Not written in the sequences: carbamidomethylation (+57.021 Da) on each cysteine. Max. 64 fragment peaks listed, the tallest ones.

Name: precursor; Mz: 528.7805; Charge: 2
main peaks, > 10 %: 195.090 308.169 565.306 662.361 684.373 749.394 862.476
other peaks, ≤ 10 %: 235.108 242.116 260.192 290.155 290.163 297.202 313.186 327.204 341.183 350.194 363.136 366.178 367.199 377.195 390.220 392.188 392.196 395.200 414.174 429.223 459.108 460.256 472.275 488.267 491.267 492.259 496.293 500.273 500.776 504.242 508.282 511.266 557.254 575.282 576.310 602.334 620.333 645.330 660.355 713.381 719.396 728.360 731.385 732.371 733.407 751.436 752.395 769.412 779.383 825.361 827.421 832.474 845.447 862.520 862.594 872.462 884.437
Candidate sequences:
- GHISPGVYAR (99%)
Modifications: none | Theoretical neutral mass: 1055.5512 Da | Precursor mass error: -4.5 ppm | Explained intensity: 71% | Cleavages seen: 6 of 9 | Organism: Escherichia coli | Termini: one end was not made by the enzyme
Annotated peaks: 195.090 is b(2), 235.108 is internal YA, 290.163 is b(3)-H2O, 308.169 is b(3), 341.183 is internal SPGV, 377.195 is b(4)-H2O, 392.196 is y(3)-NH3, 395.200 is b(4), 491.267 is y(4)-NH3, 492.259 is b(5), 500.273 is y(9)++, 508.282 is y(4), 565.306 is y(5), 645.330 is y(6)-NH3, 662.361 is y(6), 731.385 is y(7)-H2O, 732.371 is y(7)-NH3, 749.394 is y(7), 845.447 is y(8)-NH3, 862.476 is y(8)

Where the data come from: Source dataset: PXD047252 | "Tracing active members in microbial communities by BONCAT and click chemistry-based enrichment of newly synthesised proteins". Species listed for the study: Saccharomyces cerevisiae and Escherichia coli str. K-12 substr. W3110. The study develops a workflow to enrich newly synthesised proteins labelled by BONCAT (azidohomoalanine) using click chemistry and streptavidin affinity capture for metaproteomics. It was tested on a mixture of AHA-labelled E. coli shifted from glucose to lactose and unlabelled yeast. It was then applied to a laboratory biogas reactor community shifted from glucose to ethanol. Experimental condition: extract: newly synthesised protein eluate (amino acid-blocked streptavidin beads). The proteins had been digested by trypsin. Instrument | Bruker Daltonics timsTOF series.